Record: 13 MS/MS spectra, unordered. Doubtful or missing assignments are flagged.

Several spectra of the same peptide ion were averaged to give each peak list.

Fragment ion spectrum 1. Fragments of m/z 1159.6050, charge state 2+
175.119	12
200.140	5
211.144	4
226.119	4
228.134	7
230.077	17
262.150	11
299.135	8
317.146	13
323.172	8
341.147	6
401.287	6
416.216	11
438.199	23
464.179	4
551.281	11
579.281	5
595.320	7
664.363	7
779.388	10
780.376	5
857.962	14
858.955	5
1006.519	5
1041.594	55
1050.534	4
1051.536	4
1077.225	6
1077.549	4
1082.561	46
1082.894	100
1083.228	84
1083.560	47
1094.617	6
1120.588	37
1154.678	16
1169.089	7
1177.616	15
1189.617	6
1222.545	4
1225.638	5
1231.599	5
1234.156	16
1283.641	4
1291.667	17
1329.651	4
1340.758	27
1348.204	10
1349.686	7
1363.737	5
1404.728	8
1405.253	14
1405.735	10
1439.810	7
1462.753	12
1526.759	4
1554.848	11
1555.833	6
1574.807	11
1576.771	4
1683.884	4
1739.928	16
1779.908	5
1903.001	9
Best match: STQVYGQDVWLPAE(me)TLDLIR, moderate, 65% or STQVYGQDVWLPAETLD(me)LIR, very weak, 30%
Positional isomers that this scan does not fully resolve.
Protein's organism: Escherichia coli
Peak assignments, assuming the first: y1 175.119; b3-H2O 299.135; b3 317.146; y3 401.287; b4 416.216; int YGQD 464.179; a5 551.281; b5 579.281; y9 1041.594; y10 1154.678; y11 1340.758; y13 1554.848; y13 M+1 1555.833; y15 1739.928; y16 1903.001

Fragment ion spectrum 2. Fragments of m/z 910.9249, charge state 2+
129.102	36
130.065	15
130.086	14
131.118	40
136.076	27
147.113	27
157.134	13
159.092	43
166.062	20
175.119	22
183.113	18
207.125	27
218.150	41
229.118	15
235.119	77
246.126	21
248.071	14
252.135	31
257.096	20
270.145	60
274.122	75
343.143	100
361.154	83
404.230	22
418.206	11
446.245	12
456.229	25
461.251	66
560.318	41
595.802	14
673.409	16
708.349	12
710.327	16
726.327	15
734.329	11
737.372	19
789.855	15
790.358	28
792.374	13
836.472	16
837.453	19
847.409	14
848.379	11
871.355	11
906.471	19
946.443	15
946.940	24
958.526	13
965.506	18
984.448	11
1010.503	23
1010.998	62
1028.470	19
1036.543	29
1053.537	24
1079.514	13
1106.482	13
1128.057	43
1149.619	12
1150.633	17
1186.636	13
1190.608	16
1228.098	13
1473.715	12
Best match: SMQ(deam)PWHFFVIEGEGR, strong, 90%
Share of listed intensity explained: 11% | Protein's organism: Escherichia coli
Peak assignments: imm. W 159.092; y1 175.119; y4 418.206; y10(2+) 595.802; y12(2+) 737.372; y8 906.471; y9 1053.537; y10 1190.608; y12 1473.715

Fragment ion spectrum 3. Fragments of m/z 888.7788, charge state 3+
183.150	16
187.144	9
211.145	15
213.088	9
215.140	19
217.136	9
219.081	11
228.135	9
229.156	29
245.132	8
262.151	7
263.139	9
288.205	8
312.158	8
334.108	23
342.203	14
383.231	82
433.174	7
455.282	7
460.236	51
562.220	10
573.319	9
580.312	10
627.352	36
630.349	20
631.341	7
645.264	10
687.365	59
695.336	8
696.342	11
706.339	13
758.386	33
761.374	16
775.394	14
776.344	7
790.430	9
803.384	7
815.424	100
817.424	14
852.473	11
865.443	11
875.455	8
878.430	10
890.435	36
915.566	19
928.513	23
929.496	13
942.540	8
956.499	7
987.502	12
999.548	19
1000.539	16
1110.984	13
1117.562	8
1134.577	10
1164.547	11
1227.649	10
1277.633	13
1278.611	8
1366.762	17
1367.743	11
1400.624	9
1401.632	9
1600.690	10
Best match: SM(ox)DVETISTGSLSLDIALGAGGLPMGR, strong, 90%
Share of listed intensity explained: 34% | Protein's organism: Escherichia coli
Peak assignments: int GGL 228.135; int LDI 342.203; y4 460.236; y5 573.319; y6 630.349; y7 687.365; y8 758.386; y9 815.424; y10 928.513; y11 999.548; y11 M+1 1000.539; y13 1227.649

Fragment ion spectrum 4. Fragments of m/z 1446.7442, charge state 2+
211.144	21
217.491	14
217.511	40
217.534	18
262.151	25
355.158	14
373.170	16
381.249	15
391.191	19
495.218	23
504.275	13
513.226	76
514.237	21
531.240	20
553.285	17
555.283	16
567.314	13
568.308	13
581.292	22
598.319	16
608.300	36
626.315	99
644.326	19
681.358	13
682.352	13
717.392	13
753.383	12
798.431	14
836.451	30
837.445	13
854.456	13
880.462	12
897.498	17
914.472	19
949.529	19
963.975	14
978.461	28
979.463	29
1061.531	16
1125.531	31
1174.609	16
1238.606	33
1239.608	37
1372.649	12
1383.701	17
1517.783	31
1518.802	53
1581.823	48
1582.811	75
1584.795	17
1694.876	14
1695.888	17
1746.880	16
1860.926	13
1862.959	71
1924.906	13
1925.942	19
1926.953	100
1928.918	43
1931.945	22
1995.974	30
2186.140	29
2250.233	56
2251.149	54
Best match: VVSIGDINVANDLPFVLF(deam)GGM(ox)NVLESR, strong, 90%
Share of listed intensity explained: 30% | Protein's organism: Escherichia coli
Peak assignments: y2 262.151; int SIGD 373.170; b4-H2O 381.249; y3 391.191; y4 504.275; b6-H2O 553.285; y6 717.392; b8 798.431; b9-NH3 880.462; b9 897.498; y9-CH4SO 914.472; y9 978.461; y9 M+1 979.463; y23-H2O(2+) 1238.606; y11 1239.608; y14-CH4SO 1518.802; y14 1582.811; y15 1695.888; y16-CH4SO 1746.880; y17-CH4SO 1860.926; y17 1924.906; y18 1995.974

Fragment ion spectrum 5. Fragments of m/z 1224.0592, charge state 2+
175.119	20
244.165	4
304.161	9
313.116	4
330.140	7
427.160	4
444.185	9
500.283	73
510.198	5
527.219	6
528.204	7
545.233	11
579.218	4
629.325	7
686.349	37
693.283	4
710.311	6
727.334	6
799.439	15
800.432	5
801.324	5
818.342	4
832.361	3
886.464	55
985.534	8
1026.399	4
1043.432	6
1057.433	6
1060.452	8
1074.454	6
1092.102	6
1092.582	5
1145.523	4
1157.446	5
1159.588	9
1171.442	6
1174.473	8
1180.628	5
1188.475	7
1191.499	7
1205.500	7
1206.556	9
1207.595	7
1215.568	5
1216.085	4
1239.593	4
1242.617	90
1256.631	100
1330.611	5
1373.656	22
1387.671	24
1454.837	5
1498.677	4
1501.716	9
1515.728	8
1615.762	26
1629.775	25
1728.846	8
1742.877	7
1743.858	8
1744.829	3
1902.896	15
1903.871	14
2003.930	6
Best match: SNQNTC(cam)INQMPC(pam)VSLGEPVER, very strong, 99%
Share of listed intensity explained: 65% | Protein's organism: Escherichia coli
Peak assignments: y1 175.119; y2 304.161; b3-NH3 313.116; b3 330.140; b4-NH3 427.160; b4 444.185; y4 500.283; b5-H2O 527.219; b5-NH3 528.204; b5 545.233; y5 629.325; y6 686.349; y7 799.439; y7 M+1 800.432; b7-NH3 801.324; b7 818.342; y8 886.464; y9 985.534; b9-NH3 1043.432; b9 1060.452; y10 1159.588; b10-NH3 1174.473; b10 1191.499; y11-NH3 1239.593; y11 1256.631; y12 1387.671; y13 1515.728; y14 1629.775; y15 1742.877; y15 M+1 1743.858; y16 1902.896; y16 M+1 1903.871; y17 2003.930

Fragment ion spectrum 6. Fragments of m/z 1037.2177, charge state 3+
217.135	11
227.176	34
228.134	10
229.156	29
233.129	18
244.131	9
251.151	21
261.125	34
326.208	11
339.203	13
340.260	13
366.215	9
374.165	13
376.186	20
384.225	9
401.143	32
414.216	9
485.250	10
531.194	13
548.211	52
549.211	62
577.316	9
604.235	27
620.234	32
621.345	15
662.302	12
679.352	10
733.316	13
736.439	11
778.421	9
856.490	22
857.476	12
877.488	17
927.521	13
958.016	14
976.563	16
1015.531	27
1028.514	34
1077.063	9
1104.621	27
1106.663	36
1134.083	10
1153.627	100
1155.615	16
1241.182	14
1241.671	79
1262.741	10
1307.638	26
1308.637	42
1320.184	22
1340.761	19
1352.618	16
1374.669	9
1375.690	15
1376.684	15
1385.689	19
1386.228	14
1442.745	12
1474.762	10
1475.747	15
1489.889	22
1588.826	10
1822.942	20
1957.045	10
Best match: LLIMSATLDNDRLQQMLPEAPVVISEGR, strong, 90%
Share of listed intensity explained: 20% | Protein's organism: Escherichia coli
Peak assignments: b2 227.176; b3 340.260; y11(2+) 577.316; y8 856.490; y9 927.521; y20(2+) 1134.083; y11 1153.627; y24(2+) 1320.184; y25-H2O(2+) 1376.684; y25(2+) 1385.689; b17 1957.045

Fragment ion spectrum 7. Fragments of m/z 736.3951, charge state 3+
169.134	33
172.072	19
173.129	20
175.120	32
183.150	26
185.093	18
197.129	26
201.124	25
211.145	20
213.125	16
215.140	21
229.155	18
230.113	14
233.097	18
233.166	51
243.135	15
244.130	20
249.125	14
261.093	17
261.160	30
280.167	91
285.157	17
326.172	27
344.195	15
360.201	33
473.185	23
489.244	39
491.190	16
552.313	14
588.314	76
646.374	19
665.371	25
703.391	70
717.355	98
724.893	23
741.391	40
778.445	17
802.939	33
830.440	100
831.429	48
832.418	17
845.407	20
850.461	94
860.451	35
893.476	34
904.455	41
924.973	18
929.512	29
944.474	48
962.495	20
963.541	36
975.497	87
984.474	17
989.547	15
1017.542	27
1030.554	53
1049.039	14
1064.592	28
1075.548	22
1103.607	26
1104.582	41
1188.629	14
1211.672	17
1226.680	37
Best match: DRLLNEYLSPLDITAAQFK, strong, 90%
Share of listed intensity explained: 15% | Protein's organism: Escherichia coli
Peak assignments: y10(2+) 552.313; y6 665.371; y13-H2O(2+) 724.893; b6 741.391; y7 778.445; y8 893.476; b7 904.455; y9-NH3 989.547; b8 1017.542; y10 1103.607; b9 1104.582

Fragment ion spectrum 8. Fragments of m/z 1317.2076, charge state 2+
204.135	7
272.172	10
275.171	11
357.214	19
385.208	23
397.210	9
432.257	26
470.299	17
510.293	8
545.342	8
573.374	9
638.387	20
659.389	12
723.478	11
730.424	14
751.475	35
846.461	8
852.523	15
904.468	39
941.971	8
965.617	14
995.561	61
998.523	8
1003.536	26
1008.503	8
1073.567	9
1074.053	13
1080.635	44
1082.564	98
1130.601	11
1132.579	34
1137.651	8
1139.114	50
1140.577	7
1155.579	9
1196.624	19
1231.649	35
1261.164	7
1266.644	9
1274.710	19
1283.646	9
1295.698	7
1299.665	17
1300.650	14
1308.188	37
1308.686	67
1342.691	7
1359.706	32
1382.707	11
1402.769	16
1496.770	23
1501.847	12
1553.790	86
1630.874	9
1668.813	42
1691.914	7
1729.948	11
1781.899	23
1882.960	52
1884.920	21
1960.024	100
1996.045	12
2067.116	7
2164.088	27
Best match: LKDLPAITLDGHQVEVC(pam)ANIGTVR, very strong, 99%
Share of listed intensity explained: 73% | Protein's organism: Escherichia coli
Peak assignments: b3 357.214; int DLPA 397.210; y4 432.257; b4 470.299; y5 545.342; b6 638.387; y6 659.389; a7 723.478; y7 730.424; b7 751.475; b8 852.523; y8 904.468; y17(2+) 941.971; b9 965.617; y18(2+) 998.523; y9 1003.536; y20-H2O(2+) 1073.567; y20-NH3(2+) 1074.053; b10 1080.635; y20(2+) 1082.564; y21-NH3(2+) 1130.601; y10 1132.579; b11 1137.651; y21(2+) 1139.114; y22(2+) 1196.624; y11 1231.649; b12 1274.710; prec-H2O(2+) 1308.188; prec-NH3(2+) 1308.686; y12-NH3 1342.691; y12 1359.706; b13 1402.769; y13 1496.770; b14 1501.847; y14 1553.790; b15 1630.874; y15 1668.813; b16 1729.948; y16 1781.899; y17 1882.960; y18 1996.045

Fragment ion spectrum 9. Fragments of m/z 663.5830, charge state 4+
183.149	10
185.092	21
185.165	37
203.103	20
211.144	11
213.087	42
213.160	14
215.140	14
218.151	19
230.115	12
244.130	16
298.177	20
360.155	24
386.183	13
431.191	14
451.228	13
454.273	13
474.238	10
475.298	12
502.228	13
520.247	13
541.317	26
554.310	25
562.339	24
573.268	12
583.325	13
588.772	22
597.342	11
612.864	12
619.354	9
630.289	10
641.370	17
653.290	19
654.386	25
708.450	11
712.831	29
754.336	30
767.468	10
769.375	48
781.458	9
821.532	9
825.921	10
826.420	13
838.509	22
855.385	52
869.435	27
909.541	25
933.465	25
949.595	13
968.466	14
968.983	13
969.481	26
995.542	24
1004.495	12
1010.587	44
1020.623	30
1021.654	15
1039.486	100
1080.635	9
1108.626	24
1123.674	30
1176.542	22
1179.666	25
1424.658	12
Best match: IVPDF(deam)AAAGASIITFHPEASEHVDR, strong, 90%
Share of listed intensity explained: 34% | Protein's organism: Escherichia coli
Peak assignments: a2 185.165; b2 213.160; int TFH 386.183; int IITF 475.298; y9(2+) 520.247; y10(2+) 588.772; y12(2+) 712.831; y13(2+) 769.375; y14(2+) 825.921; y14(2+) M+1 826.420; y15(2+) 869.435; y17(2+) 933.465; y18(2+) 968.983; y18(2+) M+1 969.481; y19(2+) 1004.495; y9 1039.486; y10 1176.542; y12 1424.658

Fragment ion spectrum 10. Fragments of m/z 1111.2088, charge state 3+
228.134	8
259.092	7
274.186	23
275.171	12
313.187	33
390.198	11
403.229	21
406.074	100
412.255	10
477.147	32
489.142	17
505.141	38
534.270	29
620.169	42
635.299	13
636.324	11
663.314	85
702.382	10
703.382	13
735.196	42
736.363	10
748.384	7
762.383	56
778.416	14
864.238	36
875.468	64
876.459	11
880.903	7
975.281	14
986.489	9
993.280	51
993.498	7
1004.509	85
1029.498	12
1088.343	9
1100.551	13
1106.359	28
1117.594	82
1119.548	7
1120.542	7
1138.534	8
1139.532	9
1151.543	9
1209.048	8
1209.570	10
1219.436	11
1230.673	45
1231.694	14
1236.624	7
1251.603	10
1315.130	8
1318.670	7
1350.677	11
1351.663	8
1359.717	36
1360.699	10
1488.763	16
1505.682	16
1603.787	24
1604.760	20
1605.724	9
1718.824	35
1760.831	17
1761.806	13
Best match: TLTIWEAQF(diox)GDFANGAQVVIDQFISSGEQK, weak, 60%
Peak assignments: y2 275.171; y6 635.299; y7 748.384; y10 1138.534; y10 M+1 1139.532; y11 1251.603; y12 1350.677; y12 M+1 1351.663

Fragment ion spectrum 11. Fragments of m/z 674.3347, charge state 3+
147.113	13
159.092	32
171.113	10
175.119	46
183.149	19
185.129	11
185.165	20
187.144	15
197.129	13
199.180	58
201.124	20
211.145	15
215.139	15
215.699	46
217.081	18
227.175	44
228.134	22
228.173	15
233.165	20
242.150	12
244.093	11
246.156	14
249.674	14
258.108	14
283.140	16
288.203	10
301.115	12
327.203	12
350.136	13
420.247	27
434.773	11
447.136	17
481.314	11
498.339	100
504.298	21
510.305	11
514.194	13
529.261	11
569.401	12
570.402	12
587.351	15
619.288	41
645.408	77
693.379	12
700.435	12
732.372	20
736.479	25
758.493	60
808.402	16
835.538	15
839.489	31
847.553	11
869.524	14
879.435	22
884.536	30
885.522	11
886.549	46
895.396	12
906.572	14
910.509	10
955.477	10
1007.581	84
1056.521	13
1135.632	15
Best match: TLDDVIEGADIFLGC(pam)SGPK, strong, 90%
Share of listed intensity explained: 10% | Protein's organism: Escherichia coli
Peak assignments: y1 147.113; a2 187.144; b2-H2O 197.129; b2 215.139; y6 619.288; y7 732.372; y8 879.435

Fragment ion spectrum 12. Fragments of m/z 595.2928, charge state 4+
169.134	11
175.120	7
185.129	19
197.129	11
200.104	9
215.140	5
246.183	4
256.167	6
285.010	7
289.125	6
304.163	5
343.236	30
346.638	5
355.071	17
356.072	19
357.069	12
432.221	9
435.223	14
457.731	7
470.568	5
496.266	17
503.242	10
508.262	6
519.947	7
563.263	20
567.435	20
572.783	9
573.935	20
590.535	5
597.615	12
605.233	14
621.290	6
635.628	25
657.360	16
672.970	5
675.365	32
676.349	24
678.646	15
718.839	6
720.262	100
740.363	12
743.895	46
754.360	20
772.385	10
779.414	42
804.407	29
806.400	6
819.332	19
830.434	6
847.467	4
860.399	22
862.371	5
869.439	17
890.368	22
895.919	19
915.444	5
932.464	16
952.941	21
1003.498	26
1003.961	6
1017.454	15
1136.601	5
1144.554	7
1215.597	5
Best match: RCPFCDVAHGRPVAPDANEPVK, strong, 90%
Share of listed intensity explained: 25% | Protein's organism: Escherichia coli
Peak assignments: y2 246.183; y3 343.236; y8(2+) 435.223; y14(3+) 496.266; y15(3+) 519.947; y6 657.360; y13(2+) 675.365; y14(2+) 743.895; y7 772.385; y15(2+) 779.414; y8 869.439; y11 1136.601

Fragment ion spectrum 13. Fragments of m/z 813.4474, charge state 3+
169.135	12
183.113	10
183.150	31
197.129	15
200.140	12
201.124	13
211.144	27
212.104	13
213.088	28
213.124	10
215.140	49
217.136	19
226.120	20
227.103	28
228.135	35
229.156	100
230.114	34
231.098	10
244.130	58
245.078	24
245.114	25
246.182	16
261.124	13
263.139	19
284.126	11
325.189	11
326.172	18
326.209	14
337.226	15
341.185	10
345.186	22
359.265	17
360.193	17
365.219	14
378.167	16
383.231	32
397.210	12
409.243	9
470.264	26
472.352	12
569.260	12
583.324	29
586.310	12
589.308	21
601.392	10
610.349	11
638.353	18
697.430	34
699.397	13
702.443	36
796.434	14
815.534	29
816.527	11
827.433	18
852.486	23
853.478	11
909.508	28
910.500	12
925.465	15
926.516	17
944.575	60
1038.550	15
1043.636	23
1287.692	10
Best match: AIEIK(co2)VPDIGADEVEITEILVK, strong, 90%
Share of listed intensity explained: 28% | Protein's organism: Escherichia coli
Peak assignments: y2-NH3 229.156; y2 246.182; int PDI 326.172; y3 359.265; b4-H2O 409.243; y4 472.352; int PDIGAD 569.260; y5 601.392; y6 702.443; y7 815.534; y7 M+1 816.527; b8 910.500; y8 944.575; y9 1043.636; y11 1287.692

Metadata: This one is from Escherichia coli. Fragment ions were generated by HCD.